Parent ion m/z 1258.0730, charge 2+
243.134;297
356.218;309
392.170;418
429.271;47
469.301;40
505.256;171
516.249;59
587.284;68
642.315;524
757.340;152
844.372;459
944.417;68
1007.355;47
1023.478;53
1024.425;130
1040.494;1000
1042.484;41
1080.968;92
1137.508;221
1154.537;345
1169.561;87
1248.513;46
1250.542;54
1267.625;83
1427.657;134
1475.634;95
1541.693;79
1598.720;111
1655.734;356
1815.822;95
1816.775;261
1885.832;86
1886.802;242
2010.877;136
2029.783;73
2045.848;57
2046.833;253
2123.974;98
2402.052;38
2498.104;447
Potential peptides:
  IELLC[+57.0215]AC[+57.0215]GGNC[+57.0215]LNPVSDHIGRC[+57.0215], probability 0.99
Mods: carbamidomethylation on C5, carbamidomethylation on C7, carbamidomethylation on C11 and carbamidomethylation on C22
Formula: C101H167N33O34S4
Monoisotopic mass: 2514.1236 Da
Explained intensity: 78%
Bonds covered: 17 of 21
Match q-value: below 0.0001
Organism: Sordaria macrospora
Precursor neutral mass: 2514.131 Da
Residues whose order the peaks leave open: A6-C7, P14-V15, G20-C22
Peak identities:
  392.170 y3
  505.256 y4
  642.315 y5
  757.340 y6
  844.372 y7
  1040.494 y9
  1154.537 y10
  1267.625 y11
  1427.657 y12
  1541.693 y13
  1598.720 y14
  1655.734 y15
  1886.802 y17
  2046.833 y18
  2402.052 y21
  243.134 b2
  356.218 b3
  469.301 b4
  1248.513 b11
  1475.634 b13
  2010.877 b18
  2123.974 b19
  1023.478 y9-NH3
  1137.508 y10-NH3
  516.249 int(ELLC[+57.0215])

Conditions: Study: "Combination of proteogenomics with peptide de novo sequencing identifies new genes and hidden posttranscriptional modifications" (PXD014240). The sample comes from Sordaria macrospora. Conditions of this sample: strain: R19027 (wild type); genotype: wild type; genome: PRJNA391581; material: mycelium; time: 7 days; medium: BMM liquid medium; method: trypsin digestion, pH 8. Digested with trypsin.